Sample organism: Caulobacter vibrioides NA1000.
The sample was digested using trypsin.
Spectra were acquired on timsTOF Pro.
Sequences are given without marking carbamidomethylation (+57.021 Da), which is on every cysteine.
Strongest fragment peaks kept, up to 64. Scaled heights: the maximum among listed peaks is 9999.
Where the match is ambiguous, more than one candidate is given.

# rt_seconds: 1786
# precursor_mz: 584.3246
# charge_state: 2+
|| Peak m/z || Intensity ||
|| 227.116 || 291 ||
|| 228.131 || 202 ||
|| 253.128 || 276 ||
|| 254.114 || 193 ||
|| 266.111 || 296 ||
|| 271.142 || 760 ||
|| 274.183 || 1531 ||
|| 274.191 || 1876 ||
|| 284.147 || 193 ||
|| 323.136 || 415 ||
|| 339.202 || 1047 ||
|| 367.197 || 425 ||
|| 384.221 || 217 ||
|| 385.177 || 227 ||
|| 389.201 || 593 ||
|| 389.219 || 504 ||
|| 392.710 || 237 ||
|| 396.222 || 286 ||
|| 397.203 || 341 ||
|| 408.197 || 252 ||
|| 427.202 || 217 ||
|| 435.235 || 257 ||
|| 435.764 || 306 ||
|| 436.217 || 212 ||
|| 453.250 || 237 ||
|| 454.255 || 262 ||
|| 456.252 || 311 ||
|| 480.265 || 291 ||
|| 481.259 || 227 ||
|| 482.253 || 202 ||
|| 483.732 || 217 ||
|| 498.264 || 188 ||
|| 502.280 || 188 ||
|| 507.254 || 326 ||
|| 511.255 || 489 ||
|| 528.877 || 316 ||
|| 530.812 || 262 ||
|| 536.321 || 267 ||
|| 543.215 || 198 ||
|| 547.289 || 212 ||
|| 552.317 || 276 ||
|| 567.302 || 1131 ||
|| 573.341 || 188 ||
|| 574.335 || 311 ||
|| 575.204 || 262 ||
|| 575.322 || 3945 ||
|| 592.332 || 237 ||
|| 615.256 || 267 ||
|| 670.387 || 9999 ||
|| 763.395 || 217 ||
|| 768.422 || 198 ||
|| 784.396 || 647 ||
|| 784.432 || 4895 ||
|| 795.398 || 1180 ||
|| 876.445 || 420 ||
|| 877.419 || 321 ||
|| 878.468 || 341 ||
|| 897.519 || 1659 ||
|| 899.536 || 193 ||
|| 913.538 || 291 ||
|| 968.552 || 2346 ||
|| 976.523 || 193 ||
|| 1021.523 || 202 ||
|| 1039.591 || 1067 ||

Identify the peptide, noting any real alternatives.
QAALNPALDVR
Confidence: 99%

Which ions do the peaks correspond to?
y2 at 274.183; y3 at 389.219; y5 at 573.341; y6 at 670.387; y7 at 784.432; y8 at 897.519; y9 at 968.552; y10 at 1039.591; b3 at 271.142; b4 at 384.221; b5 at 498.264; b3-H2O at 253.128; b3-NH3 at 254.114; b4-NH3 at 367.197; b5-H2O at 480.265; b9-H2O at 876.445; b10-NH3 at 976.523; p-H2O 2+ at 575.322; internal-ALNP at 396.222

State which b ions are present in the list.
b3, b4 and b5.

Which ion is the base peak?
m/z 670.387: y6, the last 6 residues (PALDVR), charge 1+.

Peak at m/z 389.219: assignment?
The ion y3 gives the peak at m/z 389.219; it corresponds to the last 3 residues (DVR), charge 1+.

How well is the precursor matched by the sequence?
The error is -5.2 ppm, given a calculated m/z of 584.3277.